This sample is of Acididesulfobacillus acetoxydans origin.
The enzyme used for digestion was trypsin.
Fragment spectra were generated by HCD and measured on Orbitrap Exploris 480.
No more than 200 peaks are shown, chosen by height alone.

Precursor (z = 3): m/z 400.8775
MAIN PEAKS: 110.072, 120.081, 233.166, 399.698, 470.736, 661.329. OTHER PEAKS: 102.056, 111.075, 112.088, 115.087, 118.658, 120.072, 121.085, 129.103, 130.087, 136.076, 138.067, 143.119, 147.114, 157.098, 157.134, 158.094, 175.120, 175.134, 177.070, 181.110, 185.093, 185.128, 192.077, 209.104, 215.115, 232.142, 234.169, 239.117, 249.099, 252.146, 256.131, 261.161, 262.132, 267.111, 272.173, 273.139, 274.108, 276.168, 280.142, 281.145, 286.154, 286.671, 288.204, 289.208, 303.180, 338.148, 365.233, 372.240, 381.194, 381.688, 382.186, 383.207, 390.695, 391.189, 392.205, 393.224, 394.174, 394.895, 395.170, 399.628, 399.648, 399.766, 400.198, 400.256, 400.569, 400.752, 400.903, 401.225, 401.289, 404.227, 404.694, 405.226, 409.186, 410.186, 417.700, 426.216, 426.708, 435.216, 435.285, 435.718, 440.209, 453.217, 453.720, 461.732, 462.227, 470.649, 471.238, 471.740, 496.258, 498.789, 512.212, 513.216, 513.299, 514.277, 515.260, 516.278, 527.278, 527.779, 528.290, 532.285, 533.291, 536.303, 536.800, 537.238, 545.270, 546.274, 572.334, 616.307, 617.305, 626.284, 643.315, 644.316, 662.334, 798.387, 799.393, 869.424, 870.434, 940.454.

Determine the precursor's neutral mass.
The value is 1199.611 Da, the product of (m/z − 1.00728) and 3.

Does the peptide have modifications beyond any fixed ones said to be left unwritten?
Negative.

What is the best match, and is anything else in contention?
FIAAHEQTAGR (prob. 99%)

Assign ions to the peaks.
175.120 -> y1, 232.142 -> y2, 303.180 -> y3, 404.227 -> y4, 532.285 -> y5, 661.329 -> y6, 798.387 -> y7, 869.424 -> y8, 435.216 -> y8++, 940.454 -> y9, 470.736 -> y9++, 527.278 -> y10++, 261.161 -> b2, 158.094 -> y1-NH3, 215.115 -> y2-NH3, 286.154 -> y3-NH3, 514.277 -> y5-H2O, 515.260 -> y5-NH3, 643.315 -> y6-H2O, 391.189 -> y7-NH3++, 426.216 -> y8-H2O++, 426.708 -> y8-NH3++, 461.732 -> y9-H2O++, 462.227 -> y9-NH3++, 233.166 -> a2, 157.134 -> int. IA-CO, 181.110 -> int. AH-CO, 185.128 -> int. IA, 209.104 -> int. AH, 239.117 -> int. HE-CO, 249.099 -> int. HE-H2O, 267.111 -> int. HE, 280.142 -> int. AAH, 338.148 -> int. AHE, 393.224 -> int. IAAH, 395.170 -> int. HEQ, 409.186 -> int. AAHE, 102.056 -> immonium E, 110.072 -> immonium H, 112.088 -> immonium R-NH3, 120.081 -> immonium F, 111.075 -> immonium H M+1, 121.085 -> immonium F M+1, 234.169 -> a2 M+1, 281.145 -> int. AAH M+1, 410.186 -> int. AAHE M+1, 435.718 -> y8++ M+1, 471.238 -> y9++ M+1, 471.740 -> y9++ M+2, 527.779 -> y10++ M+1, 533.291 -> y5 M+1, 644.316 -> y6-H2O M+1, 662.334 -> y6 M+1, 799.393 -> y7 M+1, 870.434 -> y8 M+1

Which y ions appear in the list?
y1, y2, y3, y4, y5, y6, y7, y8, y9 and y10.

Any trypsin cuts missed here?
The peptide contains none.